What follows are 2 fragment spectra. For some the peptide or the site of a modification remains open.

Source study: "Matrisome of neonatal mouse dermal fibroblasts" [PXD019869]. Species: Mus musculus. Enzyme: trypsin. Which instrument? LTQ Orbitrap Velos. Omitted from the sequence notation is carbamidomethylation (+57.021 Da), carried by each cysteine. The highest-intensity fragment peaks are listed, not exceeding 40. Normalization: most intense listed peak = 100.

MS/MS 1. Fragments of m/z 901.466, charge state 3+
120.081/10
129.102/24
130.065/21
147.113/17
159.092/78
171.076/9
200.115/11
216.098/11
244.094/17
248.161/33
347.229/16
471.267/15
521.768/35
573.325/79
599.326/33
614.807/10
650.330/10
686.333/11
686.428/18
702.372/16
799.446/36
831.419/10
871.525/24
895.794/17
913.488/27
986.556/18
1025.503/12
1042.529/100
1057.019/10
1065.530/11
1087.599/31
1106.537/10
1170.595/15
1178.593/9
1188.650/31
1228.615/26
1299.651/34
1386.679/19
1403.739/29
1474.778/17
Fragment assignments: 129.102 = y1-H2O, 147.113 = y1, 159.092 = immonium W, 200.115 = b1, 216.098 = int QS, 244.094 = int NE, 248.161 = y2, 347.229 = y3, 471.267 = b4, 521.768 = b9^2, 573.325 = y5, 599.326 = b5, 614.807 = b10^2, 650.330 = b11^2, 702.372 = y13^2, 799.446 = b7, 871.525 = y8, 895.794 = p-NH3^3, 913.488 = b8, 986.556 = y9, 1025.503 = b9-NH3, 1042.529 = b9, 1057.019 = b19-NH3^2, 1065.530 = b19^2, 1087.599 = y10, 1178.593 = b21^2, 1188.650 = y11, 1228.615 = b10, 1299.651 = b11, 1386.679 = b12, 1403.739 = y13, 1474.778 = y14
Best hit: (carb)-RSALQSINEWASQTTDGKLPEVTK
P(correct): 85%
Mods: carbamylation on the N-terminus; Bond coverage: 17 of 23; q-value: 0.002

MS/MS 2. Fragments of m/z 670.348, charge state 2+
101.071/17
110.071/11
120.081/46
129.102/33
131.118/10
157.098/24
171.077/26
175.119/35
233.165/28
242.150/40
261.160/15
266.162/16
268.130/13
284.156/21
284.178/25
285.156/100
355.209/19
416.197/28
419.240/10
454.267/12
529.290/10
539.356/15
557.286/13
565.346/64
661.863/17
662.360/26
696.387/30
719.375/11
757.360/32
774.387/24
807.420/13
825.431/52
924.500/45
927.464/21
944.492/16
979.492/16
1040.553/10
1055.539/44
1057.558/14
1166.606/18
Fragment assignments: 101.071 = immonium Q, 110.071 = immonium H, 129.102 = a1, 157.098 = b1, 266.162 = y2-H2O, 268.130 = b2-NH3, 285.156 = b2, 355.209 = y3, 416.197 = b3, 419.240 = int PLAH, 565.346 = y5, 696.387 = y6, 807.420 = y7-H2O, 825.431 = y7, 924.500 = y8, 1055.539 = y9
Best hit: (carb)-LQMVEMPLAHK
P(correct): 80%